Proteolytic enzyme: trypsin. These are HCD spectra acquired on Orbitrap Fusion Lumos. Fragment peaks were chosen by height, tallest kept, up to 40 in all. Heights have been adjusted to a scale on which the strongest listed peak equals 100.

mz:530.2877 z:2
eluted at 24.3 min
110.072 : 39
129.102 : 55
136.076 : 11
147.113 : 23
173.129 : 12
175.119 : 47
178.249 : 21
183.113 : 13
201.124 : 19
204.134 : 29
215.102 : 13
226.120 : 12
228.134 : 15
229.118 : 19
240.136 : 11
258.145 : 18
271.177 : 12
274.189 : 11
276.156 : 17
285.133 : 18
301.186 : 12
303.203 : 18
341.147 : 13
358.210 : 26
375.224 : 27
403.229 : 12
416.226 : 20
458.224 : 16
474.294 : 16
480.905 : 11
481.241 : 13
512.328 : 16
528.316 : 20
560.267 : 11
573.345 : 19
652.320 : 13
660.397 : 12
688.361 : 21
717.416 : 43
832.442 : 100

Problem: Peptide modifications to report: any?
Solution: None to report.

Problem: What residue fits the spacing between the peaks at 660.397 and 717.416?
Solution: A gap of 57.019 fits glycine (G), residue mass 57.021.

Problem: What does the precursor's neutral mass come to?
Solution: The expression (m/z − 1.00728) × 2 evaluates to 1058.561 Da.

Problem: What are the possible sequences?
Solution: AGVDGSVVVEK
Est. probability: 0.99
Could also be: none

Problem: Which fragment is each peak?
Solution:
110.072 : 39 n/a
129.102 : 55 y1-H2O
136.076 : 11 n/a
147.113 : 23 y1
173.129 : 12 n/a
175.119 : 47 n/a
178.249 : 21 n/a
183.113 : 13 n/a
201.124 : 19 n/a
204.134 : 29 n/a
215.102 : 13 n/a
226.120 : 12 n/a
228.134 : 15 b3
229.118 : 19 n/a
240.136 : 11 n/a
258.145 : 18 y2-H2O
271.177 : 12 n/a
274.189 : 11 n/a
276.156 : 17 y2
285.133 : 18 n/a
301.186 : 12 n/a
303.203 : 18 n/a
341.147 : 13 n/a
358.210 : 26 n/a
375.224 : 27 y3
403.229 : 12 n/a
416.226 : 20 n/a
458.224 : 16 n/a
474.294 : 16 y4
480.905 : 11 n/a
481.241 : 13 n/a
512.328 : 16 n/a
528.316 : 20 n/a
560.267 : 11 n/a
573.345 : 19 n/a
652.320 : 13 n/a
660.397 : 12 y6
688.361 : 21 n/a
717.416 : 43 y7
832.442 : 100 y8

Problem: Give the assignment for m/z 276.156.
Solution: The peak at m/z 276.156 is the ion y2, which here means the last 2 residues (EK), charge 1+.

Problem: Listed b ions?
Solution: b3.

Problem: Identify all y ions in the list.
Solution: y1, y2, y3, y4, y6, y7 and y8.

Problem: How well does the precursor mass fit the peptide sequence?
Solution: Theoretical m/z = 530.2877, thus error = +0.1 ppm.